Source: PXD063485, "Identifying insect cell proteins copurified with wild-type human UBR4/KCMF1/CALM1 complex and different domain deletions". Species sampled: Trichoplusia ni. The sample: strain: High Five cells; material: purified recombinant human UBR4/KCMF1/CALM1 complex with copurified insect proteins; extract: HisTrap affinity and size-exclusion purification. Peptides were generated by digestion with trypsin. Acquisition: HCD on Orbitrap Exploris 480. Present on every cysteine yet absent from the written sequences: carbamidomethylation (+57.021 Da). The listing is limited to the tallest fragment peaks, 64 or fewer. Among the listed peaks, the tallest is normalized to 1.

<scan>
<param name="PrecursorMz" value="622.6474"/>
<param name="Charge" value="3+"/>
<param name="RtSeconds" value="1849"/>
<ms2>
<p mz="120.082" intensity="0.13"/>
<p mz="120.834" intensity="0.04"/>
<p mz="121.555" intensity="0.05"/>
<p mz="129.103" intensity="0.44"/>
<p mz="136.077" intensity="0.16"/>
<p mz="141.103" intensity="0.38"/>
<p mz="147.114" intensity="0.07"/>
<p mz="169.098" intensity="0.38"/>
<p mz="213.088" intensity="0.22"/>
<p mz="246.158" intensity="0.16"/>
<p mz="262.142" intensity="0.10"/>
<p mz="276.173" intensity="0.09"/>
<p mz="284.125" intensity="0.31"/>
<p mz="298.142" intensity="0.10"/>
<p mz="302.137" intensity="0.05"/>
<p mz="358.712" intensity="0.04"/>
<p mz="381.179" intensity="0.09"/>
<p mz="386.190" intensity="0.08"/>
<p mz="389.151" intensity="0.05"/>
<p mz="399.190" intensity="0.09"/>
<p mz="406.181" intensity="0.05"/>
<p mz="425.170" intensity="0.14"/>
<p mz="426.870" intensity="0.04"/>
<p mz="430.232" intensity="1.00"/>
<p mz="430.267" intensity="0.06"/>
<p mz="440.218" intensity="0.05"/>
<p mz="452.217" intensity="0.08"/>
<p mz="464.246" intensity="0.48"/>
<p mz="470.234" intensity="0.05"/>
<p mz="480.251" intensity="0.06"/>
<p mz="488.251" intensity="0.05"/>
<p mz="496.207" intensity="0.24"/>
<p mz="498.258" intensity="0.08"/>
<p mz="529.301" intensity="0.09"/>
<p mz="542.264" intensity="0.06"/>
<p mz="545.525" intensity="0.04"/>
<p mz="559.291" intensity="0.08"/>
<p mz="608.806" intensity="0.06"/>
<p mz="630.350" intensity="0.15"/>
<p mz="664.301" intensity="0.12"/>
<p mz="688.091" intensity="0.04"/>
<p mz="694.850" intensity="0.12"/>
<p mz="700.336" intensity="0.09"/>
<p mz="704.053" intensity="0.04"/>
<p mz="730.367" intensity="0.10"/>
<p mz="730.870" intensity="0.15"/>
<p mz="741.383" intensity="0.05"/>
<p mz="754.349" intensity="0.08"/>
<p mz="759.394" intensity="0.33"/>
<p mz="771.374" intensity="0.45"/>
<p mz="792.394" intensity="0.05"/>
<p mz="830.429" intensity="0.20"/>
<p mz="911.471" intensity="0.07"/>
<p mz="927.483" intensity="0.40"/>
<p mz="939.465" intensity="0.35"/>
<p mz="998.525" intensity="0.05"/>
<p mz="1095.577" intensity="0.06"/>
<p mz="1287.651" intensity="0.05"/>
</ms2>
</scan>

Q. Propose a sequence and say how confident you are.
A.
* FKPDPDAPAPAETVPADK 99%

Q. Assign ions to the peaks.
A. 120.082 [Imm-F]; 129.103 [y(1)-H2O]; 141.103 [int. AP-CO]; 147.114 [y(1)]; 169.098 [int. AP]; 213.088 [int. PD]; 262.142 [y(2)]; 276.173 [b(2)]; 284.125 [int. PDA]; 298.142 [int. PAE]; 302.137 [int. AET]; 381.179 [int. PDAP]; 386.190 [b(7)²⁺]; 399.190 [int. PAET]; 425.170 [int. PDPD]; 430.232 [y(4)]; 452.217 [int. PDAPA]; 464.246 [y(9)²⁺]; 470.234 [b(9)²⁺]; 488.251 [b(4)]; 496.207 [int. PDPDA]; 498.258 [int. PAETV]; 529.301 [y(5)]; 630.350 [y(6)]; 700.336 [b(6)]; 741.383 [y(7)-H2O]; 754.349 [b(7)-NH3]; 759.394 [y(7)]; 771.374 [b(7)]; 830.429 [y(8)]; 911.471 [a(9)]; 927.483 [y(9)]; 939.465 [b(9)]; 998.525 [y(10)]; 1095.577 [y(11)]

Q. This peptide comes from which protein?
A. [histone H3]-trimethyl-L-lysine(4) demethylase (LOC113495873, A0A7E5VQQ5), residues 173 to 190.

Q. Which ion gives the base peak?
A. What appears at m/z 430.232 is y(4), namely the last 4 residues (PADK), charge 1+.